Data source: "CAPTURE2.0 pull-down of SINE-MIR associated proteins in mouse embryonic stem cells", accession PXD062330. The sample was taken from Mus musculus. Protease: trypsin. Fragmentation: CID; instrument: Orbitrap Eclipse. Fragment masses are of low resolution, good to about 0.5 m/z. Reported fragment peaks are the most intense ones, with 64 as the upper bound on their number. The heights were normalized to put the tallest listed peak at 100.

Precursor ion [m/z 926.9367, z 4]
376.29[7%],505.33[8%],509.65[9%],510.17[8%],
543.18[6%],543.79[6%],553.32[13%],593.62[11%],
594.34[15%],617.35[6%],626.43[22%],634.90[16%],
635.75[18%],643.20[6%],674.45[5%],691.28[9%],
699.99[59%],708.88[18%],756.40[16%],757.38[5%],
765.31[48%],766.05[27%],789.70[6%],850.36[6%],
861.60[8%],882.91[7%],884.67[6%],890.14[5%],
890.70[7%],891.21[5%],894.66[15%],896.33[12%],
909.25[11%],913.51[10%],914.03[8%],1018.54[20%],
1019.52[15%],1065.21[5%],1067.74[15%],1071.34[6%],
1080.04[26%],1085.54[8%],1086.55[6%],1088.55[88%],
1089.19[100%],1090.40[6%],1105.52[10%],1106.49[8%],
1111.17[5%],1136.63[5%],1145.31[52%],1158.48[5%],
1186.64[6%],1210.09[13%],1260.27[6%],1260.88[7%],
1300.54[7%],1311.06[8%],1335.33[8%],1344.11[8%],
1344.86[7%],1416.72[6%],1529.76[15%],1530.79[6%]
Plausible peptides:
  [TMT6plex]-QADVADQQTTELPAEN[Deamidated]GETENQSPASEEEK[TMT6plex] (prob. 60%)
  [TMT6plex]-QADVADQQTTELPAENGETEN[Deamidated]QSPASEEEK[TMT6plex] (prob. 20%)
The site of the modification is ambiguous.
Protein match: Non-histone chromosomal protein HMG-14 (Hmgn1, P18608); Protein positions: 62-91; Species: Mus musculus; Precursor neutral mass: 3703.718 Da
Annotated peaks for the leading candidate:
ion	m/z
y18^2	1088.55
y19^2	1145.31
b12^2	765.31
b4-NH3	626.43
y7	1018.54
b11^2	708.88
y7 M+1	1019.52
b12	1529.76
y8^2	553.32
y8	1105.52
y7^2	509.65
y2	505.33
b8	1085.54
y22^2	1311.06
b23-H2O^2	1335.33
y8 M+1	1106.49
b15^2	914.03
b23^2	1344.11
y1	376.29
b22^2	1300.54
b4	643.20
b11	1416.72
y21^2	1260.27
y5	850.36
b12 M+1	1530.79
b9	1186.64
b8 M+1	1086.55
y10^2	674.45